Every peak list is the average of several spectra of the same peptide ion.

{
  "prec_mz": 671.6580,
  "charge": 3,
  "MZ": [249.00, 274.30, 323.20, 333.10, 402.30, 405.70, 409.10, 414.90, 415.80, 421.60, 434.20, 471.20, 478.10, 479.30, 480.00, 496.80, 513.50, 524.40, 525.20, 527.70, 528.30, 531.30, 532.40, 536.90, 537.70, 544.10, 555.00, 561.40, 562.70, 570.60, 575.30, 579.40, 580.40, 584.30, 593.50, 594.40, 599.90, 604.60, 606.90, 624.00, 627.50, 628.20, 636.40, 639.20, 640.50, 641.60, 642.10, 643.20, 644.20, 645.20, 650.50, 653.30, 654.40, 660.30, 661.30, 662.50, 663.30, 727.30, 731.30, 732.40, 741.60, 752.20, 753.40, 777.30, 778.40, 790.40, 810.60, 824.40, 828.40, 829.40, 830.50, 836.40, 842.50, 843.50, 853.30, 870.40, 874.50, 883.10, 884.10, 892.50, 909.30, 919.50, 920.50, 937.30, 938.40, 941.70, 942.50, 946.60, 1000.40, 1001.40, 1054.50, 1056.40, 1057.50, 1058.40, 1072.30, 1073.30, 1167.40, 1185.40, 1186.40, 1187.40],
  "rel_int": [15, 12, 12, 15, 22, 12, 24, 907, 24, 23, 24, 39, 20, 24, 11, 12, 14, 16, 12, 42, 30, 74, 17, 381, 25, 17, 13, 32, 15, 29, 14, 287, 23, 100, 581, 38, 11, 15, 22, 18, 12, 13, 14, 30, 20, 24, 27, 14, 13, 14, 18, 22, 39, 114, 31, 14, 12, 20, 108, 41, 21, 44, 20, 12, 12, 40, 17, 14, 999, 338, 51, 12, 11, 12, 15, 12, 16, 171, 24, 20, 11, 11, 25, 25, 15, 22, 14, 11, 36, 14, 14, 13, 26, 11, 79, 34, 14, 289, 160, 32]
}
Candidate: TM(ox)GKPPVDDDIPAEEQVR
Match confidence: 0.99
PTMs: oxidation on M2 | Elemental formula: C84H137N23O32S | Calculated monoisotopic mass: 2011.9521 Da | Matched intensity: 70% | Bond coverage: 9 of 17 | Protein match: Phosphoglycolate phosphatase (gph, P32662) | Protein positions: 75-92 | Taxon: Escherichia coli | Order taken from the database: T1-M2, G3-K4, P5-V7, Q16-R18
Peaks accounted for:
* 402.30 = y3
* 414.90 = y7^2+
* 434.20 = b4
* 479.30 = b9^2+
* 536.90 = b10^2+
* 584.30 = b11-H2O^2+
* 593.50 = b11^2+
* 660.30 = y5
* 661.30 = y5 M+1
* 727.30 = b7
* 731.30 = y6
* 732.40 = y6 M+1
* 790.40 = y14^2+
* 828.40 = y7
* 829.40 = y7 M+1
* 883.10 = y16^2+
* 1072.30 = b10
* 1073.30 = b10 M+1
* 1185.40 = b11
* 1186.40 = b11 M+1

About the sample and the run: The sample derives from Escherichia coli. The peptide ions were fragmented by CID. Fragment tolerance: 0.5 m/z.